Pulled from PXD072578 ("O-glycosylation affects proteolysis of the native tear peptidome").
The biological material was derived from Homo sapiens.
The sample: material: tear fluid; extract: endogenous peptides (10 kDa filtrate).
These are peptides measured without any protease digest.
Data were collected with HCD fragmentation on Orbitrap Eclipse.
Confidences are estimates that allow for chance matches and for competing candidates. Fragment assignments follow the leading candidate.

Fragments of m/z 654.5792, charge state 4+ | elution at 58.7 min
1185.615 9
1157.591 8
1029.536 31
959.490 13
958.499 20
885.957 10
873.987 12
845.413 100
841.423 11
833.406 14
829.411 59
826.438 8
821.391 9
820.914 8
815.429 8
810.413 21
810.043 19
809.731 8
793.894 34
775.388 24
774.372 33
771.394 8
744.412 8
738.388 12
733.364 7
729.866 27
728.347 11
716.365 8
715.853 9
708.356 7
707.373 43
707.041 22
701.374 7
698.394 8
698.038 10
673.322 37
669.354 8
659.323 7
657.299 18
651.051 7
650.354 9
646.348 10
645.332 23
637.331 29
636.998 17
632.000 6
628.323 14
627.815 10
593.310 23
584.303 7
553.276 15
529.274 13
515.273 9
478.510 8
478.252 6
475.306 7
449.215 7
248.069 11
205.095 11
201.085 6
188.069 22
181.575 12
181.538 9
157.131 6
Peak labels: 645.332 (y6), 774.372 (y7), 845.413 (y8), 958.499 (y9), 1029.536 (y10), 515.273 (y10++), 1157.591 (y11), 715.853 (y13++), 248.069 (b2), 529.274 (b9++), 1185.615 (b10), 593.310 (b10++), 673.322 (b11++), 449.215 (b11+++), 729.866 (b12++), 793.894 (b13++), 829.411 (b14++), 553.276 (b14+++), 885.957 (b15++), 771.394 (b20+++), 809.731 (b21+++), 833.406 (b22+++), 628.323 (b5-NH3), 584.303 (b10-H2O++), 820.914 (b14-NH3++), 201.085 (int. AE)
ID: SC[+57.0215]IKRDSPIQC[+57.0215]IQAIAENRADAV
Probability: 99%
Lower-ranked matches: nothing close
Chemical formula: C107H183N35O37S2; Calculated monoisotopic mass: 2614.2956 Da; Bond coverage: 13 of 22; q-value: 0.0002; Protein: Lactotransferrin (LTF, P02788); Position in protein: 54-76; Taxon: Homo sapiens; Measured neutral mass: 2614.288 Da; Residues whose order the peaks leave open: S1-C2, I3-I9, N18-A20